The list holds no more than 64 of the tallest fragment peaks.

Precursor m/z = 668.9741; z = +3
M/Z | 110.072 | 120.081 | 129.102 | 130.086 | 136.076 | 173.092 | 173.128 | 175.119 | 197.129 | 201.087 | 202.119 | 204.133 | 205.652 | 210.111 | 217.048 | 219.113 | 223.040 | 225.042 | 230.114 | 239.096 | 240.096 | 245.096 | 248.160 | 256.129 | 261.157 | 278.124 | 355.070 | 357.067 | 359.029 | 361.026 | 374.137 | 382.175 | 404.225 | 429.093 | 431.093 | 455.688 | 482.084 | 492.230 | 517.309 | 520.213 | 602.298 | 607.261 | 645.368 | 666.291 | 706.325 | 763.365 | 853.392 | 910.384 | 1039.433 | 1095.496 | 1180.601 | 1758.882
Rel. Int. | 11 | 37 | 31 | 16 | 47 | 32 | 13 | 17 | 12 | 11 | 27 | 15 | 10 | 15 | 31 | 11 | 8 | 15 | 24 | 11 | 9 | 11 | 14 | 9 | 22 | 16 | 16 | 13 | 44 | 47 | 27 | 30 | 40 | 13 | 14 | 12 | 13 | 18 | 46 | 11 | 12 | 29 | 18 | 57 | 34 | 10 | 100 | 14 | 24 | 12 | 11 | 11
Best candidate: KFM[+15.9949]QDPM[+15.9949]EIFVDDETK
Confidence: 99%
Modified residues: oxidation on M3 and oxidation on M7
Chemical formula: C87H133N19O31S2
Calculated mass: 2003.8856 Da
Bonds covered: 9 of 15
Organism: Homo sapiens
Precursor neutral mass: 2003.900 Da
Order not fixed by the main ion series: K1-D5, D13-E14, T15-K16
Peak identities: {"853.39": "y7", "666.29": "b5", "120.08": "imm. F", "706.33": "y6", "129.10": "y1-H2O", "382.18": "b6(2+)", "607.26": "y5", "374.14": "int PM[+15.9949]E", "1039.43": "b8", "492.23": "y4", "130.09": "y1-NH3", "910.38": "b7", "248.16": "y2", "455.69": "b7(2+)", "520.21": "b8(2+)"}

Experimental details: The sample comes from Homo sapiens. Cleaved with trypsin. Recorded with HCD fragmentation (instrument: Q Exactive).